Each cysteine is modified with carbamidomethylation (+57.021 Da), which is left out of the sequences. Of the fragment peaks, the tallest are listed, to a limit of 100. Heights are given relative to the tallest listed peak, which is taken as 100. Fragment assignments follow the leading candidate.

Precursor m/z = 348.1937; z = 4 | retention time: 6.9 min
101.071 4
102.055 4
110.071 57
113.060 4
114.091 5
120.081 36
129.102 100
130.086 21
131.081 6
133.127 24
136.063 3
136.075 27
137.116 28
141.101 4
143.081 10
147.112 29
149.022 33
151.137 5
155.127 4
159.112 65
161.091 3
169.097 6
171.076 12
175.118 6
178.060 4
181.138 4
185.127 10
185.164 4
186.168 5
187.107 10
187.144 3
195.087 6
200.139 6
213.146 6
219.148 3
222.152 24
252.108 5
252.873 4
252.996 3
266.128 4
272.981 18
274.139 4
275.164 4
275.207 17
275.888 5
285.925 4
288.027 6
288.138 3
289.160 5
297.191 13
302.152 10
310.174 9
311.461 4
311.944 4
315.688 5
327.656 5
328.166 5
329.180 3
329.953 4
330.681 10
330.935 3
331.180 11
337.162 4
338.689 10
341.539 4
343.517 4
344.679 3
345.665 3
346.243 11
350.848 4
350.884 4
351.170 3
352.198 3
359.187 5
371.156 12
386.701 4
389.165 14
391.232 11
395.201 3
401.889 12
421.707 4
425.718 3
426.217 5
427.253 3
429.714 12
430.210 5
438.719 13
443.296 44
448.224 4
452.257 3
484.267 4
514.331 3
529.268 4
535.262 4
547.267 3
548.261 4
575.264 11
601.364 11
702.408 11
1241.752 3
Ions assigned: 129.102: y1-H2O, 159.112: a2, 110.071: imm(H), 443.296: y4, 147.112: y1, 222.152: y4 2+, 130.086: y1-NH3, 275.207: y2, 389.165: int. HNH, 297.191: int. PAK, 438.719: b8 2+, 429.714: b8-H2O 2+, 401.889: y11 3+, 601.364: y6, 346.243: y3, 702.408: y7, 575.264: b5, 187.107: b2, 169.097: b2-H2O, 430.210: b8-NH3 2+, 395.201: b7 2+, 288.138: b5 2+, 547.267: a5, 344.679: b6 2+, 352.198: int. HLT, 514.331: y5
Sequences that fit:
1) SVHNHLTSAPAKK: secure, 99%
Modifications: none | Molecular formula: C60H100N20O18 | Theoretical neutral mass: 1388.7524 Da | From protein: Ubinuclein-2 (UBN2, Q6ZU65) | Position in protein: 666-678 | Taxon: Homo sapiens | Measured neutral mass: 1388.746 Da | Stretches of unproven order: S1-V2, H3-H5

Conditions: The sample was prepared from Homo sapiens. Sample conditions: extract: whole proteome; method: triplex SILAC (light/medium/heavy), basic reversed-phase fractionation, Q Exactive; silac mix: light lenalidomide 1 uM, medium lenalidomide 10 uM, heavy DMSO; fraction: 21. The protein sample was treated with trypsin for digestion. The peptide ions were fragmented by HCD.